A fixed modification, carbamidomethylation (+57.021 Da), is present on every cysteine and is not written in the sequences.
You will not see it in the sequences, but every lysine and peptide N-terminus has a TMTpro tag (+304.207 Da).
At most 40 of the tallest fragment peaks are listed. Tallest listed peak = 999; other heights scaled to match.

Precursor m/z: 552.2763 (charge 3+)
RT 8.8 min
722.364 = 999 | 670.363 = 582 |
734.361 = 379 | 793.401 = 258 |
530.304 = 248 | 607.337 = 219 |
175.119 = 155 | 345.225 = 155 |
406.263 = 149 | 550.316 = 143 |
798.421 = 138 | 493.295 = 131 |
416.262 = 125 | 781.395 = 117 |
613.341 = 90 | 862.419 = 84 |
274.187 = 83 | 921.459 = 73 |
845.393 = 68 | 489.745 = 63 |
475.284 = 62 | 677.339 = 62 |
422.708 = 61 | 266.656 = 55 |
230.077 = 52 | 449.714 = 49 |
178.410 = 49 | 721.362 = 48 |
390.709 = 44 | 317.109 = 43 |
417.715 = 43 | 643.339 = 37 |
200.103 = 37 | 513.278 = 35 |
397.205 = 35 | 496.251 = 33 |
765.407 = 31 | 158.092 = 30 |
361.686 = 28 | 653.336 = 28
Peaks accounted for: 175.12: y1 +R, 274.19: y2 +V, 345.23: y3 +A, 416.26: y4 +A, 530.30: y5 +N, 677.34: y6 +M(ox), 734.36: y7 +G, 862.42: y8 +Q, 406.26: b1 +T, 493.30: b2 +S, 550.32: b3 +G, 607.34: b4 +G, 722.36: b5 +D, 793.40: b6 +A, 921.46: b7 +Q, 158.09: y1-NH3, 513.28: y5-NH3, 613.34: y6-CH4SO, 670.36: y7-CH4SO, 798.42: y8-CH4SO, 845.39: y8-NH3, 475.28: b2-H2O, 765.41: a6, 200.10: internal AQ, 230.08: internal GGD, 317.11: internal SGGD
Likeliest peptide: TSGGDAQGM(ox)NAAVR
Estimated confidence: secure
Elemental formula: C59[13C]7H112N20[15N]2O25S
Precursor mass error: +0.3 ppm
Specificity: one end was not made by the enzyme

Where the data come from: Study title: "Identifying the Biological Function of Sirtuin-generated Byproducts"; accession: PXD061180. The sample is from Homo sapiens. Experimental condition: strain: HCT116; material: cell lysate; extract: soluble fraction after 48-58 °C heat gradient; multiplexed treatments: water control, O-acetyl-ADP-ribose, ADP-ribose, nicotinamide, NAD, AMP (1 mM each). Proteins were proteolysed with trypsin. Fragmentation: HCD; instrument: Orbitrap Fusion Lumos.